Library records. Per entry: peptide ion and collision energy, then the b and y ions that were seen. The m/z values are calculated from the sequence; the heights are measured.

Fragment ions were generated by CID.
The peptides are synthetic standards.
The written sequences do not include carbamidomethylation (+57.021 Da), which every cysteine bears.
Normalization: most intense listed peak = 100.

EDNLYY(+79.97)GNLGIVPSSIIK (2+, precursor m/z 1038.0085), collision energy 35
359.120(1.0) (b_3)
373.281(3.0) (y_3)
457.289(1.0) (y_9^2)
460.313(2.0) (y_4)
472.204(2.0) (b_4)
547.345(2.0) (y_5)
570.853(2.0) (y_11^2)
599.364(3.0) (y_12^2)
635.267(4.0) (b_5)
644.398(100.0) (y_6)
720.879(2.0) (y_13^2)
743.466(66.0) (y_7)
802.410(4.0) (y_14^2)
856.550(4.0) (y_8)
858.952(6.0) (y_15^2)
878.297(11.0) (b_6)
913.572(33.0) (y_9)
915.974(7.0) (y_16^2)
935.318(1.0) (b_7)
973.487(9.0) (y_17^2)
1026.656(22.0) (y_10)
1049.361(2.0) (b_8)
1140.699(3.0) (y_11)
1162.445(9.0) (b_9)
1197.720(22.0) (y_12)
1219.467(7.0) (b_10)
1332.551(25.0) (b_11)
1431.619(44.0) (b_12)
1440.750(18.0) (y_13)
1528.672(1.0) (b_13)
1603.813(8.0) (y_14)
1615.704(2.0) (b_14)
1716.897(2.0) (y_15)
1815.820(2.0) (b_16)
1928.904(2.0) (b_17)

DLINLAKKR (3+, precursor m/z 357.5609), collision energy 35
229.118(9.0) (b_2)
342.202(2.0) (b_3)
365.240(8.0) (y_6^2)
421.782(100.0) (y_7^2)

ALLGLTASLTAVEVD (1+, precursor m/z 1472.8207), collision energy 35
569.366(3.0) (b_6)
640.403(6.0) (b_7)
727.435(1.0) (b_8)
746.393(1.0) (y_7)
833.425(2.0) (y_8)
840.519(8.0) (b_9)
941.567(14.0) (b_10)
1005.510(1.0) (y_10)
1012.604(21.0) (b_11)
1111.672(69.0) (b_12)
1175.615(2.0) (y_12)
1240.715(63.0) (b_13)
1288.699(3.0) (y_13)
1339.783(100.0) (b_14)

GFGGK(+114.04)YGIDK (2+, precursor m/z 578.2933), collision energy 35
205.097(6.0) (b_2)
262.119(17.0) (b_3)
319.140(2.0) (b_4)
375.224(5.0) (y_3)
419.227(11.0) (y_6^2)
432.245(21.0) (y_4)
447.738(11.0) (y_7^2)
476.248(100.0) (y_8^2)
505.241(3.0) (b_9^2)
549.783(29.0) (y_9^2)
561.278(85.0) (b_5)
595.309(33.0) (y_5)
724.341(13.0) (b_6)
781.363(5.0) (b_7)
837.446(7.0) (y_6)
894.447(31.0) (b_8)
951.489(41.0) (y_8)
1009.474(11.0) (b_9)

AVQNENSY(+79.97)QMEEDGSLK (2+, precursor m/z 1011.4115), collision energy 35
347.229(13.0) (y_3)
404.250(32.0) (y_4)
413.214(7.0) (b_4)
519.277(35.0) (y_5)
542.257(17.0) (b_5)
640.249(5.0) (y_10^2)
648.320(58.0) (y_6)
656.300(21.0) (b_6)
740.787(4.0) (y_12^2)
743.332(19.0) (b_7)
777.362(42.0) (y_7)
805.308(1.0) (y_13^2)
862.329(18.0) (y_14^2)
908.403(59.0) (y_8)
926.359(100.0) (y_15^2)
975.893(38.0) (y_16^2)
986.362(12.0) (b_8)
1036.462(59.0) (y_9)
1114.420(22.0) (b_9)
1245.461(27.0) (b_10)
1279.491(27.0) (y_10)
1366.523(56.0) (y_11)
1374.503(25.0) (b_11)
1480.566(94.0) (y_12)
1503.546(7.0) (b_12)
1609.609(13.0) (y_13)
1618.573(10.0) (b_13)
1675.594(5.0) (b_14)
1723.652(12.0) (y_14)
1762.626(4.0) (b_15)
1875.710(4.0) (b_16)

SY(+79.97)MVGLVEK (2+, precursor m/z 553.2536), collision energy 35
244.658(5.0) (y_4^2)
273.168(2.0) (y_5^2)
276.155(12.0) (y_2)
322.703(2.0) (y_6^2)
331.069(51.0) (b_2)
375.224(31.0) (y_3)
388.223(2.0) (y_7^2)
462.109(65.0) (b_3)
488.308(27.0) (y_4)
509.738(23.0) (y_8^2)
545.329(100.0) (y_5)
561.178(9.0) (b_4)
618.199(11.0) (b_5)
644.398(41.0) (y_6)
731.283(14.0) (b_6)
775.438(66.0) (y_7)
830.352(13.0) (b_7)
959.394(17.0) (b_8)
1018.468(4.0) (y_8)

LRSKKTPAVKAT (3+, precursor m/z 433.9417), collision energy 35
191.103(2.9) (y_2)
243.163(1.5) (b_4^2)
270.192(1.5) (b_2)
293.682(64.7) (y_6^2)
307.211(100.0) (b_5^2)
319.198(7.4) (y_3)
344.205(16.2) (y_7^2)
357.735(47.1) (b_6^2)
406.261(4.4) (b_7^2)
408.253(7.4) (y_8^2)
418.266(13.2) (y_4)
441.780(2.9) (b_8^2)
485.319(19.1) (b_4)
489.303(7.4) (y_5)
491.314(7.4) (b_9^2)
555.361(27.9) (b_10^2)
586.356(45.6) (y_6)
590.880(35.3) (b_11^2)
613.414(25.0) (b_5)
687.404(8.8) (y_7)
714.462(10.3) (b_6)

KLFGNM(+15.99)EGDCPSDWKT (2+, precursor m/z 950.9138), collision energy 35
389.255(4.3) (b_3)
434.240(31.9) (y_3)
549.267(4.3) (y_4)
560.319(2.1) (b_5)
707.354(4.3) (b_6)
733.352(27.7) (y_6)
734.298(14.9) (b_13^2)
756.790(4.3) (y_13^2)
827.337(21.3) (b_14^2)
830.324(14.9) (y_14^2)
836.397(17.0) (b_7)
886.866(19.2) (y_15^2)
891.385(14.9) (b_15^2)
893.419(72.4) (b_8)
1008.409(83.0) (y_8)
1065.431(17.0) (y_9)
1168.476(34.0) (b_10)
1194.473(6.4) (y_10)
1265.529(2.1) (b_11)
1341.509(4.3) (y_11)
1352.561(8.5) (b_12)
1467.588(100.0) (b_13)
1512.573(8.5) (y_13)
1653.667(23.4) (b_14)
1659.641(4.3) (y_14)

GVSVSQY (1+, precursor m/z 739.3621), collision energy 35
244.129(2.0) (b_3)
310.140(18.0) (y_2)
343.198(7.0) (b_4)
397.172(46.0) (y_3)
430.230(13.0) (b_5)
496.240(16.0) (y_4)
558.288(100.0) (b_6)
583.272(41.0) (y_5)
682.341(1.0) (y_6)

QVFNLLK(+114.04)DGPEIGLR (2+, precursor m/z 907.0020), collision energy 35
288.203(1.0) (y_2)
345.224(26.0) (y_3)
375.203(4.0) (b_3)
458.309(14.0) (y_4)
489.246(1.0) (b_4)
549.799(1.0) (y_9^2)
587.351(3.0) (y_5)
602.330(3.0) (b_5)
606.341(3.0) (y_10^2)
662.883(5.0) (y_11^2)
684.404(26.0) (y_6)
715.414(6.0) (b_6)
719.904(9.0) (y_12^2)
741.425(100.0) (y_7)
763.404(1.0) (b_13^2)
793.438(20.0) (y_13^2)
842.973(2.0) (y_14^2)
856.452(73.0) (y_8)
957.552(9.0) (b_7)
1072.579(14.0) (b_8)
1098.590(57.0) (y_9)
1129.600(5.0) (b_9)
1211.674(33.0) (y_10)
1324.758(7.0) (y_11)
1355.695(2.0) (b_11)
1438.801(6.0) (y_12)
1468.779(9.0) (b_12)
1585.870(4.0) (y_13)
1638.885(3.0) (b_14)

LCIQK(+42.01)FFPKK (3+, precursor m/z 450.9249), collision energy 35
274.122(13.0) (b_2)
275.208(2.0) (y_2)
343.189(3.0) (b_5^2)
372.261(9.0) (y_3)
387.206(2.0) (b_3)
418.755(3.0) (y_6^2)
482.784(7.0) (y_7^2)
515.265(1.0) (b_4)
519.329(5.0) (y_4)
539.326(100.0) (y_8^2)
619.342(53.0) (y_9^2)
666.397(4.0) (y_5)
685.370(4.0) (b_5)
832.439(4.0) (b_6)
836.503(2.0) (y_6)
979.507(1.0) (b_7)